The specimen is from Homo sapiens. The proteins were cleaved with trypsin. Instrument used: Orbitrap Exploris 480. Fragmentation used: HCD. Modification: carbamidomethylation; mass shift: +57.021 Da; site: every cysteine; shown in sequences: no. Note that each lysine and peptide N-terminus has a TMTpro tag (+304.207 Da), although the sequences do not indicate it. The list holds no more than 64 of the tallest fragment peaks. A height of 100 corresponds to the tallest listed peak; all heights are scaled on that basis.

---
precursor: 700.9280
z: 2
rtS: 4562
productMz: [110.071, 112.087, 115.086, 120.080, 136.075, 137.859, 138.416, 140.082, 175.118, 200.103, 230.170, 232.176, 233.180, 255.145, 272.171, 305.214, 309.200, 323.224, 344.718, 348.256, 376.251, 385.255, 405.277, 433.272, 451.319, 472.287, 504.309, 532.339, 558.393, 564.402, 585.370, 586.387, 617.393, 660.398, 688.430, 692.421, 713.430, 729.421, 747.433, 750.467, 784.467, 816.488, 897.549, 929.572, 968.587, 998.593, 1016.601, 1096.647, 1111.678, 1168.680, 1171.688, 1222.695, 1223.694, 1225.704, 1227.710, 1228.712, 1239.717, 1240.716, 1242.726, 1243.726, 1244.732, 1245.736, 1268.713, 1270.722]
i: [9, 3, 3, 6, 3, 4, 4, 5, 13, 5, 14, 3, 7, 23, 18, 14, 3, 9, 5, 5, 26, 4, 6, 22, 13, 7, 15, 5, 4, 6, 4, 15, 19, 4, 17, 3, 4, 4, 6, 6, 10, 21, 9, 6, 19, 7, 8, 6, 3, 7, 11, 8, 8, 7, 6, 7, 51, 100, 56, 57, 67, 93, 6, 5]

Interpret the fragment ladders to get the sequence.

In neutral form, the 2+ precursor at m/z 700.9280 has a mass of 1399.841 Da.

In the y series, reading runs from the C-terminus and begins at water plus a proton (19.018):
y1 175.118: +156.100 = R
y2 272.171: +97.053 = P
y3 385.255: +113.084 = L/I
y4 472.287: +87.032 = S
y5 585.370: +113.083 = L/I
y6 713.430: +128.060 = Q
y7 784.467: +71.037 = A
y8 897.549: +113.082 = L/I
y9 968.587: +71.038 = A
From the final y ion to the full peptide (MH+): 432.26 = Q with the terminal +304.21

The b series is read from the N-terminus and starts from a proton (1.007):
b1 433.272: +432.265 = Q with the terminal +304.21
b2 504.309: +71.037 = A
b3 617.393: +113.084 = L/I
b4 688.430: +71.037 = A
b5 816.488: +128.058 = Q
b6 929.572: +113.084 = L/I
b7 1016.601: +87.029 = S
MH+ less water exceeds the last b ion by 366.24, corresponding to an open gap

For the matched peptide, QALAQISLPR, the calculated mass is 1399.847 Da. The masses do not tell L from I, so that choice is not read from the ladders.

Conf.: very high
Peak assignments:
immonium R-NH3	112.087
y1	175.118
y2-NH3	255.145
y2	272.171
intact tag	305.214
y3	385.255
a1	405.277
b1	433.272
y4	472.287
b2	504.309
y5	585.370
b3	617.393
b4	688.430
p-NH3(2+)	692.421
y6	713.430
y7	784.467
b5	816.488
y8	897.549
b6	929.572
y9	968.587
b7-H2O	998.593
b7	1016.601
b8-H2O	1111.678